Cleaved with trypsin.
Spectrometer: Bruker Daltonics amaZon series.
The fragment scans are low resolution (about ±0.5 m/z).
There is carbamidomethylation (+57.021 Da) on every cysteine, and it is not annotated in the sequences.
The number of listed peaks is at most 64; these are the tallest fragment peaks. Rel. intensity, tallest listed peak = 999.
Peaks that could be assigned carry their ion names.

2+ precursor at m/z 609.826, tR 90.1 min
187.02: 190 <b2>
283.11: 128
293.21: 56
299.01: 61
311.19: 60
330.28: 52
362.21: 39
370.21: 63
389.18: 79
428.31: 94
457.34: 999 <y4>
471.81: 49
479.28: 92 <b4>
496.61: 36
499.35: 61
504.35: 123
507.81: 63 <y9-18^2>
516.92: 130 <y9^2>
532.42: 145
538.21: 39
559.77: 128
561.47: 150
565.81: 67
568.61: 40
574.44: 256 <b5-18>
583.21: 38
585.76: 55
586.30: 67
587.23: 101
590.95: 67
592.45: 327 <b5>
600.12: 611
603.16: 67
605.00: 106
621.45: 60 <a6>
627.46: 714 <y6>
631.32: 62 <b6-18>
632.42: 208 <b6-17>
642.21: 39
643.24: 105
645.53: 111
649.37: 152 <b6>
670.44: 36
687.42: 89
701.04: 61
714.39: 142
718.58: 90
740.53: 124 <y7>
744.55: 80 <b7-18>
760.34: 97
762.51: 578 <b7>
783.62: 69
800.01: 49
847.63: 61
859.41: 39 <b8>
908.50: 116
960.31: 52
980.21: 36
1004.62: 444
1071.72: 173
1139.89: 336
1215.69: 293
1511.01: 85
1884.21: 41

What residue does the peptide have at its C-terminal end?
It is arginine (R).

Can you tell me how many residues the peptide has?
It contains 11 residues.

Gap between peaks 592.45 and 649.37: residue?
The spacing comes out at 56.92. That corresponds to glycine (G), residue mass 57.02.

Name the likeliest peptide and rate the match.
- SVEYLGLPNAR [99%]

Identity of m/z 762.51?
At m/z 762.51: b7, corresponding to the first 7 residues (SVEYLGL), charge 1+.